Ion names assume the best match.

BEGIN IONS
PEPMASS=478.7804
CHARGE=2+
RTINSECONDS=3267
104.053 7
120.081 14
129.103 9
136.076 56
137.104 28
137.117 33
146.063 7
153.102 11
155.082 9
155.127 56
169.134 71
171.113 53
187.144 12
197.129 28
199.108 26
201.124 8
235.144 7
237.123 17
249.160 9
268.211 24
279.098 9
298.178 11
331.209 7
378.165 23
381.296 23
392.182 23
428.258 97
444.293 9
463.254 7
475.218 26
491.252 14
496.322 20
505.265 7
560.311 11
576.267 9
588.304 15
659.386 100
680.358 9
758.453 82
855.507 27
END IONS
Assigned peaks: 155.13 [y1+], 268.21 [y2+], 381.30 [y3+], 496.32 [y4+], 659.39 [y5+], 758.45 [y6+], 855.51 [y7+], 428.26 [y7++], 199.11 [b2+], 298.18 [b3+], 576.27 [b5+], 137.12 [y1-H2O+], 171.11 [a2+], 169.13 [internal PV-CO], 197.13 [internal PV], 279.10 [internal YD], 378.17 [internal VYD], 392.18 [internal YDL], 475.22 [internal PVYD], 491.25 [internal VYDL], 505.27 [internal YDLL], 588.30 [internal PVYDL], 136.08 [Imm-Y]
What it could be: {"TPVYDLLK[Label:13C(6)15N(2)]": 0.99}
Chemical formula: C39[13C]6H73N7[15N]2O13
Theoretical neutral mass: 955.5470 Da
Mass error: -0.8 ppm
Share of listed intensity explained: 82%
Organism: Homo sapiens
Measured neutral mass: 955.546 Da
Residues whose order the peaks leave open: none

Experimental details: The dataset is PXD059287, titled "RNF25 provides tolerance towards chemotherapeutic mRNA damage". The sample was prepared from Homo sapiens. Conditions of this sample: strain: HAP1; material: cells; dose: 5 µM; time: 4 hours; extract: diGly (ubiquitin remnant) peptide enrichment. The enzyme used for digestion was trypsin. Precursors were fragmented using HCD; instrument: Q Exactive Plus.